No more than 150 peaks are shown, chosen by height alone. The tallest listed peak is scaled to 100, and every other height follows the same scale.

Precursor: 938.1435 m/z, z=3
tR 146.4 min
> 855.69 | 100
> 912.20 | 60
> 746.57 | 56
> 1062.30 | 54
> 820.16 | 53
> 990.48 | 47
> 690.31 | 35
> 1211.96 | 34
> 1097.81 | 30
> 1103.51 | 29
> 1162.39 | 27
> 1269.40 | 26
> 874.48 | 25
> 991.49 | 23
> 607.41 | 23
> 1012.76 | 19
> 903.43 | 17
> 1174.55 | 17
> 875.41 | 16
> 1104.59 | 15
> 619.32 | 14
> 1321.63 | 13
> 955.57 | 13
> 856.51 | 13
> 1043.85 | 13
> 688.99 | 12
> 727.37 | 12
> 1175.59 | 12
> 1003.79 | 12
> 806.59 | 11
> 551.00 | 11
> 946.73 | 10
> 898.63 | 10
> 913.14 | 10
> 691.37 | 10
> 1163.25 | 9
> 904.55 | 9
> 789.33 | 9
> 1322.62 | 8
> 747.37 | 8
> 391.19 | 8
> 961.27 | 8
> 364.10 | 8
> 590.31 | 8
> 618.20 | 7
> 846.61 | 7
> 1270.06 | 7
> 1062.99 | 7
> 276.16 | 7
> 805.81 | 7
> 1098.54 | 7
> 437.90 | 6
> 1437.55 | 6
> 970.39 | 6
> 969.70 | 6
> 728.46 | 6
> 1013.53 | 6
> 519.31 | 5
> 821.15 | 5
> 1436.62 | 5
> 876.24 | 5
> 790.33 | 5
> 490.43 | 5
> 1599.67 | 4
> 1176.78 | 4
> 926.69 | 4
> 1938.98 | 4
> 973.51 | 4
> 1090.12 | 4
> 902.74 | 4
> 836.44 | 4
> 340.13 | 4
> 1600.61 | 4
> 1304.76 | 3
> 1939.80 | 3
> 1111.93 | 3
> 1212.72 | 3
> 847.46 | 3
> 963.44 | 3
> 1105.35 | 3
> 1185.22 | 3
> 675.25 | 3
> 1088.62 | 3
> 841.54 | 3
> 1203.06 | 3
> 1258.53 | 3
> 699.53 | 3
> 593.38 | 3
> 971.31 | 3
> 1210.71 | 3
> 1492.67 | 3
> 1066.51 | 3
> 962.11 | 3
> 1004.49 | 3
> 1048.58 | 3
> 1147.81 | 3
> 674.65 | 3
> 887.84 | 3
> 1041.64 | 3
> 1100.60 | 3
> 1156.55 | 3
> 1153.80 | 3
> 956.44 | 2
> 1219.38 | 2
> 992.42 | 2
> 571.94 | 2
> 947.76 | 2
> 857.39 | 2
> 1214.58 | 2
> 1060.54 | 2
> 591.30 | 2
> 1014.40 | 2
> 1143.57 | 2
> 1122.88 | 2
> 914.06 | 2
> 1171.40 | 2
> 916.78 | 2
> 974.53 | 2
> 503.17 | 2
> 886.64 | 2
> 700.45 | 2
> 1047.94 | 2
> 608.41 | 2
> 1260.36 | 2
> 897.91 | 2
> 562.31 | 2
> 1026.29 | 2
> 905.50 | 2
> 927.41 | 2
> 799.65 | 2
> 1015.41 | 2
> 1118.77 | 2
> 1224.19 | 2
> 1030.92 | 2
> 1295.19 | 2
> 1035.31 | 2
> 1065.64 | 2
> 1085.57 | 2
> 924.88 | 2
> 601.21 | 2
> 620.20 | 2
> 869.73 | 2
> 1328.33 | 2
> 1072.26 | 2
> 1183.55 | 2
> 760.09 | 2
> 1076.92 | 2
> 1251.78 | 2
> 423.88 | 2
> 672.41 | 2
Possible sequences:
#1 [TMT6plex]-AAFAHFPELYDFALSNVAEVDTR (0.99)
Modifications: a TMT 6/10/11-plex tag on the N-terminus
Molecular formula: C127[13C]4H191N30[15N]O38
Theoretical neutral mass: 2811.4071 Da
Precursor mass error: +0.6 ppm
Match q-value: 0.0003
Organism: Homo sapiens
Measured neutral mass: 2811.409 Da
Order taken from the database: A1-F3, P7-E8, T22-R23
Explained peaks: 276.16 is y2, 391.19 is y3, 519.31 is b3, 551.00 is b8²⁺, 590.31 is b4, 591.30 is b4 iso1, 607.41 is b9²⁺, 619.32 is y5, 620.20 is y5 iso1, 688.99 is b10²⁺, 690.31 is y6, 691.37 is y6 iso1, 727.37 is b5, 728.46 is b5 iso1, 746.57 is b11²⁺, 789.33 is y7, 790.33 is y7 iso1, 820.16 is b12²⁺, 855.69 is b13²⁺, 874.48 is b6, 875.41 is b6 iso1, 903.43 is y8, 904.55 is y8 iso1, 912.20 is b14²⁺, 946.73 is b15-H2O²⁺, 955.57 is b15²⁺, 990.48 is y9, 991.49 is y9 iso1, 1003.79 is b16-H2O²⁺ or b16-NH3²⁺, 1012.76 is b16²⁺, 1043.85 is y18²⁺, 1062.30 is b17²⁺, 1097.81 is b18²⁺, 1100.60 is b8, 1103.51 is y10, 1104.59 is y10 iso1, 1156.55 is y11-H2O, 1162.39 is b19²⁺, 1174.55 is y11, 1175.59 is y11 iso1, 1211.96 is b20²⁺, 1269.40 is b21²⁺, 1321.63 is y12, 1322.62 is y12 iso1, 1436.62 is y13, 1599.67 is y14, 1600.61 is y14 iso1, 1938.98 is y17, 1939.80 is y17 iso1

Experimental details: Sample species: Homo sapiens. Recorded for this sample: fraction: 18. Enzyme: trypsin. These are CID spectra acquired on Orbitrap Fusion Lumos. Fragments were measured at unit resolution, so match them within 0.5 m/z.